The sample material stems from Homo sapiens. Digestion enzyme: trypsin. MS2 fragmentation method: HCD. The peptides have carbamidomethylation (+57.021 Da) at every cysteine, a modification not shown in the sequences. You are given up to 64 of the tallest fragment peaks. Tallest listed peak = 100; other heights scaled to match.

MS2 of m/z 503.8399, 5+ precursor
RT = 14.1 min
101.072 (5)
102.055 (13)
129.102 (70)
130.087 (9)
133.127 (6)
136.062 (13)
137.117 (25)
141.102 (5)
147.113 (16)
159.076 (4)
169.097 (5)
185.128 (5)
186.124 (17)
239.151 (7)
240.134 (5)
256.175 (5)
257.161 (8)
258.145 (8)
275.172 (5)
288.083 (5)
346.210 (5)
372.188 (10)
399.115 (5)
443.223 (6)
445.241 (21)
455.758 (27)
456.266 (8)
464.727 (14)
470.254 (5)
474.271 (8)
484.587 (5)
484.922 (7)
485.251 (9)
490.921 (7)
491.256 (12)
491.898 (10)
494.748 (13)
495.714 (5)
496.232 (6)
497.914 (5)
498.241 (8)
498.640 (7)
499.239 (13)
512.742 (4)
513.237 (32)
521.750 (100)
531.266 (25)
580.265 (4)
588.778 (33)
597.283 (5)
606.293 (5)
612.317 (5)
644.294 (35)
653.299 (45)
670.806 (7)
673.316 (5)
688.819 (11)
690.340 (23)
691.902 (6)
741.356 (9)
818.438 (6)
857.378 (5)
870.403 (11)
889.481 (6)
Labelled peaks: 147.113 [y1], 275.172 [y2], 346.210 [y3], 474.271 [y4], 690.340 [y6], 818.438 [y7], 889.481 [y8], 445.241 [y8^2], 531.266 [y10^2], 588.778 [y11^2], 653.299 [y12^2], 688.819 [y13^2], 491.898 [y14^3], 186.124 [b2], 257.161 [b3], 372.188 [b4], 443.223 [b5], 464.727 [b10^2], 521.750 [b11^2], 129.102 [y1-H2O], 130.087 [y1-NH3], 258.145 [y2-NH3], 673.316 [y6-NH3], 580.265 [y11-NH3^2], 644.294 [y12-H2O^2], 169.097 [b2-NH3], 239.151 [b3-H2O], 240.134 [b3-NH3], 512.742 [b11-H2O^2], 513.237 [b11-NH3^2], 597.283 [b13-NH3^2], 288.083 [int N(+0.98)GD], 101.072 [immonium Q], 102.055 [immonium E]
Leading candidate: GKADAGKEGNNPAEN(+0.98)GDAKTDQAQK
How sure: confident
Other possibilities: none found
PTMs: deamidation on N15
Molecular formula: C100H163N33O43
Precursor error: +1.9 ppm
Backbone bonds with an ion: 17 of 24
Taxon: Homo sapiens